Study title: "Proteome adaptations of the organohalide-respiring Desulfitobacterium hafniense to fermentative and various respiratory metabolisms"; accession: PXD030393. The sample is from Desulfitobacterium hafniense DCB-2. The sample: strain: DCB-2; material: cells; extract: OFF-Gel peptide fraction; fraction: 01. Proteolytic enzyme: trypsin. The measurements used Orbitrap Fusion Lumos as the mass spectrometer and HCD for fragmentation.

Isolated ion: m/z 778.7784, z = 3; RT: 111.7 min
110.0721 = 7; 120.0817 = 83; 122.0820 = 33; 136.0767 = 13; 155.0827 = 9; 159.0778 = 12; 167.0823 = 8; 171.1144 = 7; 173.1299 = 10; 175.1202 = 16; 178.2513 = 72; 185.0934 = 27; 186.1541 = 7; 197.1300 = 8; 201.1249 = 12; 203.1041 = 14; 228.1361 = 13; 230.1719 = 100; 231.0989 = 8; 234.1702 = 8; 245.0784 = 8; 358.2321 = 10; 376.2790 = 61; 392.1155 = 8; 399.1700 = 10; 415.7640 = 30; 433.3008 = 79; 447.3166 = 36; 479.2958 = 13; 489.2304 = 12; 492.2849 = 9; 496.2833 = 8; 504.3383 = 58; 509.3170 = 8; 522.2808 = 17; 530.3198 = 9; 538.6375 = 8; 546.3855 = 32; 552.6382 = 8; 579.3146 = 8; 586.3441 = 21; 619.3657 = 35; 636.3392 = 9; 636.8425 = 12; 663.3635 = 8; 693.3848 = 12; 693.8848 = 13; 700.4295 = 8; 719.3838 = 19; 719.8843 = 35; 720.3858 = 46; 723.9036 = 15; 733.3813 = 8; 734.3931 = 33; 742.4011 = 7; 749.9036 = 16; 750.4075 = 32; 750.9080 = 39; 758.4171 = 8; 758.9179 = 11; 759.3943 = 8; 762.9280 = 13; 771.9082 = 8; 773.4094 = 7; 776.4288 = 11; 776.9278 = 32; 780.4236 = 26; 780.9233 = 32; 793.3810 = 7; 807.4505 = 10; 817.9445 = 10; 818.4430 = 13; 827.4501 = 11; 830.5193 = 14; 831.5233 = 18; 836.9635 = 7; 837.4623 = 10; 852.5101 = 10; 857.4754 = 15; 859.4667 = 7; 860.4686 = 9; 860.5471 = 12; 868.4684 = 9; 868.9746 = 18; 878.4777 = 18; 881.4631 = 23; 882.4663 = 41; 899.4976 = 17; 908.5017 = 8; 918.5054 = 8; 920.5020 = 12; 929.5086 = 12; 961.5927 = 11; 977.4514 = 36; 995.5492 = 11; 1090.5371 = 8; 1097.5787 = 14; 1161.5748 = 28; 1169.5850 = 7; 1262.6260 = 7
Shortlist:
1) [TMT6plex]-QDIM[Oxidation]EDLAIVTGGTVVAK[TMT6plex], probability 0.90
Modified residues: a TMT 6/10/11-plex tag on the N-terminus, oxidation on M4 and a TMT 6/10/11-plex tag on K18
Theoretical neutral mass: 2333.2918 Da
Share of listed intensity explained: 20%
Order not fixed by the main ion series: D2-I3, E5-D6, I9-V10, G12-V15
Annotated peaks:
230.1719: cleaved tag
358.2321: b1
376.2790: y1
447.3166: y2
546.3855: y3
586.3441: b3
733.3813: b4
860.5471: y7
961.5927: y8
977.4514: b6
1090.5371: b7
1097.5787: b8-CH4SO
1161.5748: b8